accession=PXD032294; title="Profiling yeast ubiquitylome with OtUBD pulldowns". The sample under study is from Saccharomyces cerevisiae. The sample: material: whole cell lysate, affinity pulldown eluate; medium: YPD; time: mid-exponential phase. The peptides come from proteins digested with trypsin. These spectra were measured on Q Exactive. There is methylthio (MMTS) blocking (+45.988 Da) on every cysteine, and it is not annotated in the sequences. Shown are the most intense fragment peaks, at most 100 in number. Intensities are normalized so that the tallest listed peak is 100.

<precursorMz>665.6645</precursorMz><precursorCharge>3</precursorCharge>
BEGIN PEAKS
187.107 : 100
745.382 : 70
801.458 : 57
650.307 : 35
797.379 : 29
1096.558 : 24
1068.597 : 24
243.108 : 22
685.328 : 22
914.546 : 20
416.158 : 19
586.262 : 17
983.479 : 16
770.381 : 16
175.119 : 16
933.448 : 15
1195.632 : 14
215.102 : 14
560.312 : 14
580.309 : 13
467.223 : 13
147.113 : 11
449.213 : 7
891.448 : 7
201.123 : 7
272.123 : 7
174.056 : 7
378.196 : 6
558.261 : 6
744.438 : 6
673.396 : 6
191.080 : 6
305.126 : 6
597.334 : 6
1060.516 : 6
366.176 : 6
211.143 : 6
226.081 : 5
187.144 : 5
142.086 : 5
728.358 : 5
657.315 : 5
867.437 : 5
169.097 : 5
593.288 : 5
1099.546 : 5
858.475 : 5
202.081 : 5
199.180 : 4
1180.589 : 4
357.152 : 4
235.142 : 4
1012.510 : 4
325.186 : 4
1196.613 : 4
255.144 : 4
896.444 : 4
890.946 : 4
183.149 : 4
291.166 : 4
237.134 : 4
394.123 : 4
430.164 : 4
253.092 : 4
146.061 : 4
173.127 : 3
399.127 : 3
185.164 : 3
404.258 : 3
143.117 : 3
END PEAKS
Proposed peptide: DVGLDYHVISVFGSQSSGK
Confidence: almost certain
Elemental formula: C88H135N23O30; Calculated monoisotopic mass: 1993.9745 Da; Matched intensity: 40%; Taxon: Saccharomyces cerevisiae
Annotation:
* 147.11 = y1
* 173.13 = internal-IS-28
* 187.11 = a2
* 201.12 = internal-IS
* 215.10 = b2
* 237.13 = internal-HV
* 272.12 = b3
* 291.17 = y3
* 378.20 = y4
* 416.16 = internal-DYH
* 593.29 = y6
* 650.31 = y7
* 797.38 = y8
* 890.95 = y17(2+)
* 891.45 = y17(2+)+i
* 896.44 = y9
* 983.48 = y10
* 1012.51 = b9
* 1096.56 = y11
* 1099.55 = b10
* 1180.59 = b11-18
* 1195.63 = y12